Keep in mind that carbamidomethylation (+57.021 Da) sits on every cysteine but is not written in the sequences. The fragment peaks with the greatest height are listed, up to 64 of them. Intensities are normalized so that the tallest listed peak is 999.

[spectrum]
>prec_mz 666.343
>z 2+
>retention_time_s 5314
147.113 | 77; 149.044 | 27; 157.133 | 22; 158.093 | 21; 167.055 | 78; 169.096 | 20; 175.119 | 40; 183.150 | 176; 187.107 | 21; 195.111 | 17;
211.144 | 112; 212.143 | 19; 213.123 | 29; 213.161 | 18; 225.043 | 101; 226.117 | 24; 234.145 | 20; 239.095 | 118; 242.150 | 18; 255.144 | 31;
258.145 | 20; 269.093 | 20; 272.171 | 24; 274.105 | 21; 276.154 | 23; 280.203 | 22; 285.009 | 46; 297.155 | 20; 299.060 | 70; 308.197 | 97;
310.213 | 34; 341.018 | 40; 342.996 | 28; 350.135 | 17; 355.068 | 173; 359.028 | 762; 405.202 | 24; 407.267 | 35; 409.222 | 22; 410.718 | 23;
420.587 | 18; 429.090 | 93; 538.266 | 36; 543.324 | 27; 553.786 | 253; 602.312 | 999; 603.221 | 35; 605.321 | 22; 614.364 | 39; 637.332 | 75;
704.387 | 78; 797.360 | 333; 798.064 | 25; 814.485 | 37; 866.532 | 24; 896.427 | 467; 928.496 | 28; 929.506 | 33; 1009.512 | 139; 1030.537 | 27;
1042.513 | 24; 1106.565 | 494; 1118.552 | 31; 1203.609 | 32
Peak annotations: 175.119: y1 +R | 409.222: y3 +YA | 538.266: y4 +E | 637.332: y5 +V | 797.360: y6 +C | 896.427: y7 +V | 1009.512: y8 +I | 1106.565: y9 +P | 553.786: y9 2+ | 1203.609: y10 +P | 602.312: y10 2+ | 226.117: b3 +GAP | 158.093: y1-NH3 | 169.096: internal AP | 183.150: internal PI-CO | 195.111: internal PP | 211.144: internal PI | 213.161: internal IV | 308.197: internal PPI | 310.213: internal PIV | 407.267: internal PPIV
Best match: GAPPIVCVEYAR
Confidence in the match: 99%
Modifications: only the fixed ones
Intensity explained: 59%
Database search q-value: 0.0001
Residues whose order the peaks leave open: G1-A2, Y10-A11

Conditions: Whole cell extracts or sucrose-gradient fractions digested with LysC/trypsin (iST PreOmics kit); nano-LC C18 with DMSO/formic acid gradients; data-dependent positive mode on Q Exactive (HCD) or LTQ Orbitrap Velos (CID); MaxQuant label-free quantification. Experimental condition: organism: Bdellovibrio bacteriovorus; material: cells; extract: whole cell extract; method: Q Exactive, HCD, 120 min gradient. The digest was prepared with trypsin. Fragmentation technique: HCD.